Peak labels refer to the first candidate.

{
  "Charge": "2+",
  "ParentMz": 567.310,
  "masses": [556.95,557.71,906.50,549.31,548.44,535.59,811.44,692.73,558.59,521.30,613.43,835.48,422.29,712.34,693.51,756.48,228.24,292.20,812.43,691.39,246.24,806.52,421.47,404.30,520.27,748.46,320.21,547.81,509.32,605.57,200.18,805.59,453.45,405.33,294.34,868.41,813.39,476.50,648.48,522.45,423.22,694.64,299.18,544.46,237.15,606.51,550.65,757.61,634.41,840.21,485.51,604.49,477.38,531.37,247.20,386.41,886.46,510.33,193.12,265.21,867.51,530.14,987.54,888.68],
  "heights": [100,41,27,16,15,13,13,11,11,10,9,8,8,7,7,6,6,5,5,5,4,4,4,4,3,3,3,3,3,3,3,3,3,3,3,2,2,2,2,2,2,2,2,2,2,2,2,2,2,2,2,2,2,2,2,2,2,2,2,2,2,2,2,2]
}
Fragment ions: 422.29: y3, 521.30: y4, 634.41: y5, 748.46: y6, 835.48: y7, 906.50: y8, 228.24: b2, 299.18: b3, 613.43: b6, 712.34: b7, 987.54: b9, 404.30: y3-H2O, 200.18: a2, 423.22: y3 isotope, 522.45: y4 isotope
Putative IDs:
#1 (cam)-VAASNIVQM(ox)K (0.70)
Neutral mass: 1132.605 Da

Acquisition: Species: Mus musculus. Conditions of this sample: run type: fraction series; material: bone marrow-derived macrophage conditioned medium; medium: serum-free medium; time: 24 hours culture; extract: SDS-PAGE gel slices, in-gel trypsin digest. Enzymatic digestion was performed using trypsin. Mass spectrometer: LTQ Orbitrap. Fragments were measured at unit resolution, so match them within 0.5 m/z.